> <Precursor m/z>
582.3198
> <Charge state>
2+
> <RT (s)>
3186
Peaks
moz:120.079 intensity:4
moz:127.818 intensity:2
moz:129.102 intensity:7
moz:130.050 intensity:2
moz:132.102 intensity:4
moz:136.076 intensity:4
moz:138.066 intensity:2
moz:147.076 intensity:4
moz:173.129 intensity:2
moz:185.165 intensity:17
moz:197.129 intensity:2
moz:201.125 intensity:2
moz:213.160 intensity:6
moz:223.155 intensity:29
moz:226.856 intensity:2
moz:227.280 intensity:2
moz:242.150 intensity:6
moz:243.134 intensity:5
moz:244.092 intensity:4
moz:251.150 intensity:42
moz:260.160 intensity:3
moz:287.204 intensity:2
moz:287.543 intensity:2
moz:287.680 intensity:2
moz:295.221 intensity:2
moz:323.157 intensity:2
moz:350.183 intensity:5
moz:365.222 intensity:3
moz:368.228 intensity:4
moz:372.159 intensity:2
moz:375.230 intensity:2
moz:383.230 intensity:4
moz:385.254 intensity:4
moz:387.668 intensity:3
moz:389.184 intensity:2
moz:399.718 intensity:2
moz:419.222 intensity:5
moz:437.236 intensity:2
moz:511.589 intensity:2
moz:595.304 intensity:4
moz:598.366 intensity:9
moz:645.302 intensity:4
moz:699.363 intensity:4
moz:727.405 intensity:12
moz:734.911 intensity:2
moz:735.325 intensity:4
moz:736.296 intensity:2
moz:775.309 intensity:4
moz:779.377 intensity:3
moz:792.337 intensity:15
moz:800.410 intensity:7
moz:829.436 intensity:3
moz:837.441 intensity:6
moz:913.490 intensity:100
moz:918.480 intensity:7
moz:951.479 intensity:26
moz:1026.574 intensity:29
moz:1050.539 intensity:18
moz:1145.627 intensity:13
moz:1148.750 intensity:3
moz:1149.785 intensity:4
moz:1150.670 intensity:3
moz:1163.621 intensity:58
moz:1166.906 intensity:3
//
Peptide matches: {"HLWENVPRI": "99%"}
Mass error: +0.3 ppm
Bonds covered: 6 of 8
Source protein: Protein FAM227B (FAM227B, Q96M60)
Protein's organism: Homo sapiens
Measured neutral mass: 1162.625 Da
Order not shown by the fragments: N5-V6, P7-R8
Identified fragments: y1 (132.102), internal VP (197.129), a2 (223.155), internal EN (244.092), b2 (251.150), y3-NH3 (368.228), y3 (385.254), b3-H2O (419.222), b3 (437.236), y5 (598.366), y6 (727.405), b6 (779.377), y7 (913.490), y8 (1026.574)

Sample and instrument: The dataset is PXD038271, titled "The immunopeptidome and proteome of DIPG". The sample was prepared from Homo sapiens. Sample conditions: strain: SU-DIPG35; material: cultured cells; health: diffuse intrinsic pontine glioma; medium: tumor stem medium; extract: HLA-A2 peptide pull-down (BB7.2); method: Q Exactive Plus, nanoLC-MS/MS DDA. No protease digestion was performed before the peptides were measured.